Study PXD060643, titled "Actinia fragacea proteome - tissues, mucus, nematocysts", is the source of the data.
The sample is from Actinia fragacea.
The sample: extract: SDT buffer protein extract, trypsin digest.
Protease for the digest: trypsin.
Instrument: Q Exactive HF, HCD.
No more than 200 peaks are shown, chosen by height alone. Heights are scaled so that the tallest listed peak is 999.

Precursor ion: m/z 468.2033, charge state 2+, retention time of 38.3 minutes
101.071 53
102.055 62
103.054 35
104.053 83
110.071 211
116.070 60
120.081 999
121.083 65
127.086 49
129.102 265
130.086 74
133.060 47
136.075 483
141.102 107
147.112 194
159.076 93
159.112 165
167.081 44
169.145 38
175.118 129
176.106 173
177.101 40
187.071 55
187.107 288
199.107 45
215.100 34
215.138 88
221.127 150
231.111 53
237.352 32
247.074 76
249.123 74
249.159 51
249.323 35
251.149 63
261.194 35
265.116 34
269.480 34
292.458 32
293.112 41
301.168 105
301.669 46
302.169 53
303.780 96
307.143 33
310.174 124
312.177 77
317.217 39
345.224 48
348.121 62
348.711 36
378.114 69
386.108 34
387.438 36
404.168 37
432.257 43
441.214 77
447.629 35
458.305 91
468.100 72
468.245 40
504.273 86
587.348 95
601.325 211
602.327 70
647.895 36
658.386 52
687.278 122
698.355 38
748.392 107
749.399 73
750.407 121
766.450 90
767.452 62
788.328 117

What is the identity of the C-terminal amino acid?
Lysine (K)

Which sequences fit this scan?
#1 FTMDMYK, 0.98

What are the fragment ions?
147.112	y1
310.174	y2
441.214	y3
687.278	y5
788.328	y6
249.123	b2
129.102	y1-H2O
130.086	y1-NH3
231.111	b2-H2O
221.127	a2
348.121	internal TMD
378.114	internal MDM
104.053	Imm-M
120.081	Imm-F
136.075	Imm-Y
121.083	Imm-F isotope

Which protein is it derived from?
ZP domain-containing protein-like (LOC116301744, A0A6P8IIX3, Actinia tenebrosa), residues 169 to 175.

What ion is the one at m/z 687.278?
Identity of m/z 687.278: y5 - the last 5 residues (MDMYK), charge 1+.